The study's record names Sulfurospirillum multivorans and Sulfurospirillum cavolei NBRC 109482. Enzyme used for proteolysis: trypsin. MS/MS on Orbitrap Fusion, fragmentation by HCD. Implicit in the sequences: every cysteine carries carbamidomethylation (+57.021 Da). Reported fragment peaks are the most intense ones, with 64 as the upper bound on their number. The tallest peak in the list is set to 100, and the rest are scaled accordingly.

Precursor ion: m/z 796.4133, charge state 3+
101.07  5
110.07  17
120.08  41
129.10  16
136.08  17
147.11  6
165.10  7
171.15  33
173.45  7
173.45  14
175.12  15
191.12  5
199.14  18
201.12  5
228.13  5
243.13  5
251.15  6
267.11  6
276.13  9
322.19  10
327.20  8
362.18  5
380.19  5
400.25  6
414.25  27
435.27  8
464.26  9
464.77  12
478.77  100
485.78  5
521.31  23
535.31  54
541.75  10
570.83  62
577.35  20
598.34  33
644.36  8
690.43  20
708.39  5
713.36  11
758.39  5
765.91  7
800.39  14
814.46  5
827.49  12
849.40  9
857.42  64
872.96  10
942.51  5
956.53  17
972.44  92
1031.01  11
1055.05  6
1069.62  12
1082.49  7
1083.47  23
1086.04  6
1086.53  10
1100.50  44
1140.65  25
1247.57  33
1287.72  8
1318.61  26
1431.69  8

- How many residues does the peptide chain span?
  The peptide has 20 residues.

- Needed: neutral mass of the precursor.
  With 1.00728 as the proton mass, (m/z − 1.00728) × 3 = 2386.218 Da.

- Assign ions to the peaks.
  101.07 [Imm-Q]; 110.07 [Imm-H]; 120.08 [Imm-F]; 136.08 [Imm-Y]; 171.15 [a2]; 175.12 [y1]; 199.14 [b2]; 228.13 [VQ internal]; 243.13 [EL internal]; 251.15 [HL internal]; 267.11 [HE internal]; 276.13 [FQ internal]; 322.19 [y2]; 327.20 [b3]; 362.18 [IHE-H2O internal]; 380.19 [IHE internal]; 414.25 [b7^2]; 435.27 [y3]; 464.26 [b4]; 478.77 [b8^2]; 535.31 [b9^2]; 541.75 [y9-H2O^2]; 570.83 [b10^2]; 577.35 [b5]; 598.34 [y4]; 644.36 [b11^2]; 690.43 [b6]; 708.39 [b12^2]; 713.36 [y5]; 765.91 [b13^2]; 800.39 [y6]; 827.49 [b7]; 849.40 [y14^2]; 857.42 [y7]; 956.53 [b8]; 972.44 [y8]; 1031.01 [y17^2]; 1069.62 [b9]; 1082.49 [y9-H2O]; 1083.47 [y9-NH3]; 1086.04 [y18-H2O^2]; 1086.53 [y18-NH3^2]; 1100.50 [y9]; 1140.65 [b10]; 1247.57 [y10]; 1287.72 [b11]; 1318.61 [y11]; 1431.69 [y12]

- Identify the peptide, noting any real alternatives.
  VVQHLIHELAFQDGSDYLFR
Probability correct: 0.99

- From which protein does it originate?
  Uncharacterized protein (SMUL_2016, A0AA86APK9, Sulfurospirillum multivorans), residues 97 to 116.

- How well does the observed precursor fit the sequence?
  +4.6 ppm, based on a calculated m/z of 796.4096.